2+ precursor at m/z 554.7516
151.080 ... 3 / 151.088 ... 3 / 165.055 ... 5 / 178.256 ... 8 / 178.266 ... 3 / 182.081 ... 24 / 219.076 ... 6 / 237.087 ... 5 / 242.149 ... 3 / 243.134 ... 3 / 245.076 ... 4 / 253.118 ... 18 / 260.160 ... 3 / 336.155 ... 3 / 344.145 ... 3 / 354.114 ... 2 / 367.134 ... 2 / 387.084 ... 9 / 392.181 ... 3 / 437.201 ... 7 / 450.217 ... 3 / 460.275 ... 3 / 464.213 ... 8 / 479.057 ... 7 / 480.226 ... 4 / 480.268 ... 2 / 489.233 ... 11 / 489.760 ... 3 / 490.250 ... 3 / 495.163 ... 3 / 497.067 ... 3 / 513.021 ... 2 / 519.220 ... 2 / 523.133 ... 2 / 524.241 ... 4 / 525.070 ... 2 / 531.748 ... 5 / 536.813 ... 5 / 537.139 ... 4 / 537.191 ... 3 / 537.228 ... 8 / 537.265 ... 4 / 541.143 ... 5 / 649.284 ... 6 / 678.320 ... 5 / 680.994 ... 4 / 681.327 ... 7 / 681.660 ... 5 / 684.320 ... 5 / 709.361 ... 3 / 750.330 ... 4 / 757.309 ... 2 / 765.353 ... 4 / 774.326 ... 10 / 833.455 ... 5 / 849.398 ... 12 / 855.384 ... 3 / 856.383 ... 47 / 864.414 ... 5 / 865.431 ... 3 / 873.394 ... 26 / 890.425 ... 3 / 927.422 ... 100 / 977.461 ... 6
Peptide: DEVFHDIAY [probable, 95%]
Modified residues: none | Chemical formula: C51H69N11O17 | Theoretical neutral mass: 1107.4873 Da | Mass error: +1.2 ppm | Share of listed intensity explained: 43% | Cleavages seen: 4 of 8 | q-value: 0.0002 | Protein match: Electrogenic sodium bicarbonate cotransporter 1 (SLC4A4, Q9Y6R1) | Taxon: Homo sapiens | Observed mass: 1107.489 Da | Stretches of unproven order: D1-E2, F4-I7
Annotation:
927.42	b8+
856.38	b7+
182.08	y1+
253.12	y2+
464.21	b8++
765.35	y6+
245.08	b2+
344.15	b3+
Further peaks fit a co-eluting peptide: DEKEFTVQI/2 at m/z 554.78, with y2+ 260.16, y4+ 460.28, b5+ 649.28, b6+ 750.33, b7+ 849.40, b8+ 977.46

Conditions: The sample comes from Homo sapiens. Protease: none. Precursors were fragmented using CID; instrument: Orbitrap Fusion Lumos.